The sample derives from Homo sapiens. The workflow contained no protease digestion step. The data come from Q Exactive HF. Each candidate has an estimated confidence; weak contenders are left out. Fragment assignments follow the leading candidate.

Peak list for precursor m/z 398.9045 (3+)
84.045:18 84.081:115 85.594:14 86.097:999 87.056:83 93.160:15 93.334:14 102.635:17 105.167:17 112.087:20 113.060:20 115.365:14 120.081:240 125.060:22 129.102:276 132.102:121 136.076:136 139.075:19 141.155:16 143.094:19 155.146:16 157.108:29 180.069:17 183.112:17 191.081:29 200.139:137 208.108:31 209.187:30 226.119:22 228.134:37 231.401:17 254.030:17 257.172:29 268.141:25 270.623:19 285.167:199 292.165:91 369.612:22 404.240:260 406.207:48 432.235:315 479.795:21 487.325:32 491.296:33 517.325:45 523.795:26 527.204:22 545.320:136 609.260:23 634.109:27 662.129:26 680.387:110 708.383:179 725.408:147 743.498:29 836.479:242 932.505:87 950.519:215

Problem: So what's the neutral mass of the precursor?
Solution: A neutral mass of 1193.692 Da follows from (m/z − 1.00728) × 3.

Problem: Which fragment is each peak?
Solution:
  84.045 imm(Q-NH3)
  84.081 imm(K-NH3)
  86.097 imm(L/I)
  87.056 imm(N)
  112.087 imm(R-NH3)
  120.081 imm(F)
  132.102 y_1
  136.076 imm(Y)
  200.139 int NI-CO
  208.108 b_3-NH3(2+)
  228.134 int NI
  257.172 a_2
  268.141 b_2-NH3
  285.167 b_2
  292.165 int YK
  404.240 a_3
  406.207 int YKN
  432.235 b_3
  487.325 y_4
  517.325 a_4
  523.795 b_8-NH3(2+)
  545.320 b_4
  680.387 a_5
  708.383 b_5
  836.479 b_6
  932.505 b_7-H2O
  950.519 b_7

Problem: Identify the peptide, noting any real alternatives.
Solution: RQFIYKNII
Probability: 99%